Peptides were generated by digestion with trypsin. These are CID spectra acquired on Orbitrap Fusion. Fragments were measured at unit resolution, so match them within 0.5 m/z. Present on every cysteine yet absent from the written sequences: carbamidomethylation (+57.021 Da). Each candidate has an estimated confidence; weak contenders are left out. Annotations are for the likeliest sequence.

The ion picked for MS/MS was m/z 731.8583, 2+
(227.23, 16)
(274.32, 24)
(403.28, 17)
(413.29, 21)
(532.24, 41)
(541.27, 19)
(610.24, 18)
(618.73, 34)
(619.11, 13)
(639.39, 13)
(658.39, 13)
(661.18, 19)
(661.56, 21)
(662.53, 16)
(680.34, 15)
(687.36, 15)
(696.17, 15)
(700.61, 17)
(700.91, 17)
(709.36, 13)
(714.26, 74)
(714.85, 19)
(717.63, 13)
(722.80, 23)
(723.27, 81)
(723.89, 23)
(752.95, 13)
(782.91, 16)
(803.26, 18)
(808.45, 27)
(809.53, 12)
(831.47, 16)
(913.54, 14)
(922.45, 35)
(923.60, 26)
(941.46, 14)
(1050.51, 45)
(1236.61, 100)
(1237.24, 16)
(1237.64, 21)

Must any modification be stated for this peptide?
No, none.

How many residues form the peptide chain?
Number of residues: 12.

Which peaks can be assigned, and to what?
b2 (227.23), y2 (274.32), y3 (403.28), b4 (413.29), y4 (532.24), b5 (541.27), y10^2 (618.73), p-18^2 (723.27), y6 (808.45), y6 isotope (809.53), b8-18 (913.54), y7 (922.45), y7 isotope (923.60), y8 (1050.51), y10 (1236.61)

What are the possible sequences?
LIGEQNFEEEVR [0.99]